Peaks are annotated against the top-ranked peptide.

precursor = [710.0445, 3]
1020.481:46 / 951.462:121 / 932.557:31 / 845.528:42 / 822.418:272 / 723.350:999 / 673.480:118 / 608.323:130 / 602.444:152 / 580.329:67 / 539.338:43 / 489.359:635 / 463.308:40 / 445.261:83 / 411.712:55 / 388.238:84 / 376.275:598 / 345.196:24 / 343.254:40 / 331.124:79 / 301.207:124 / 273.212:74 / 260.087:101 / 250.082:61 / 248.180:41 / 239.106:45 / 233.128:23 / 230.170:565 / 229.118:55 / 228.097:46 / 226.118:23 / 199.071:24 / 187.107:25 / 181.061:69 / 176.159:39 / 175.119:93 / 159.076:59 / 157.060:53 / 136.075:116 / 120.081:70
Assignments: 136.075 imm Y; 159.076 SA internal; 229.118 VE internal; 230.170 cleaved tag; 260.087 SGD internal; 273.212 a1; 301.207 b1; 331.124 ASGD internal; 376.275 y1; 388.238 b2; 445.261 b3; 489.359 y2; 580.329 y10-H2O++; 602.444 y3; 608.323 b4; 673.480 y4; 723.350 b5; 822.418 b6; 845.528 y6; 932.557 y7; 951.462 b7; 1020.481 b8-H2O
Putative peptide: [+229.1629]-ASGYDVESSASGDAILK[+229.1629]
Confidence: very high, 99%
PTMs: a TMT 6/10/11-plex tag on the N-terminus and a TMT 6/10/11-plex tag on K17 | Formula: C86[13C]8H152N20[15N]2O33 | Precursor mass error: +0.7 ppm | Explained intensity: 85% | Bond coverage: 13 of 16 | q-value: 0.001 | Precursor neutral mass: 2127.112 Da | Residues whose order the peaks leave open: S8-A10, G12-D13

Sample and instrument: The digesting enzyme was trypsin. The peptide ions were fragmented by HCD; the mass spectrometer was Q Exactive.